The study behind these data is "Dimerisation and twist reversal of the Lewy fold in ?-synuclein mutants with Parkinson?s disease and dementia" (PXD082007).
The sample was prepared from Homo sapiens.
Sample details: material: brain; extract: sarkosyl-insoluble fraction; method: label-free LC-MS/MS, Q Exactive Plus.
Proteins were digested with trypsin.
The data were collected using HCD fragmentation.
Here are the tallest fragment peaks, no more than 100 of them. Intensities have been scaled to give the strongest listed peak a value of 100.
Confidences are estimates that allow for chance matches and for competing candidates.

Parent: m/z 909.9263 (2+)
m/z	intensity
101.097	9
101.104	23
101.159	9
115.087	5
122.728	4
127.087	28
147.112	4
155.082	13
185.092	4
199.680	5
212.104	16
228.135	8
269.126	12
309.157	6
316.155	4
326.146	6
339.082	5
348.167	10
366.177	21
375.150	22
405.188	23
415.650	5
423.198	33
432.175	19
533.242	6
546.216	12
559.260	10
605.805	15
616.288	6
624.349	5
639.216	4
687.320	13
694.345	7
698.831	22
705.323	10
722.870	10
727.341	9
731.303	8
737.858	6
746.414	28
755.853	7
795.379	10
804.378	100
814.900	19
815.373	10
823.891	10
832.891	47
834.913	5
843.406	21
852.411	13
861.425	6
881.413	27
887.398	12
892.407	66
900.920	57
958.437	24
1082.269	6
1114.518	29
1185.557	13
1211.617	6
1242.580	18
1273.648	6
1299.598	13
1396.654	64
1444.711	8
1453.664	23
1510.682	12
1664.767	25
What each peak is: 804.378 (y21++); 1396.654 (y18); 900.920 (precursor-H2O++); 832.891 (y22++); 423.198 (b6); 1114.518 (y14); 127.087 (a2); 881.413 (y23++); 1664.767 (y22); 958.437 (y12); 1453.664 (y19); 405.188 (b6-H2O); 375.150 (y4); 698.831 (y18++); 366.177 (b5); 843.406 (b23++); 814.900 (b22++); 432.175 (y5); 1242.580 (y16); 212.104 (b3); 1185.557 (y15); 687.320 (b10-H2O); 155.082 (b2); 1299.598 (y17); 887.398 (y11); 269.126 (internal-GPGG); 1510.682 (y20); 546.216 (y7); 823.891 (y22-H2O++); 348.167 (b5-H2O); 795.379 (y21-H2O++); 559.260 (b8-H2O); 705.323 (b10); 727.341 (y19++); 228.135 (internal-AGV); 731.303 (y10); 1444.711 (b20); 694.345 (b19++); 755.853 (y20++); 1273.648 (b17); 616.288 (b9-H2O); 309.157 (b4); 861.425 (b12); 185.092 (internal-PS)
Interpretation: GPGPGGPGGAGVARGGAGGGPSGD (high, 99%)
Elemental formula: C73H115N27O28; Matched intensity: 77%; Cleavages seen: 18 of 23; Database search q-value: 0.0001; Source protein: Neurogranin (NRGN, Q92686); Species: Homo sapiens; Measured neutral mass: 1817.838 Da; Order taken from the database: G11-V12, G15-A17, P21-S22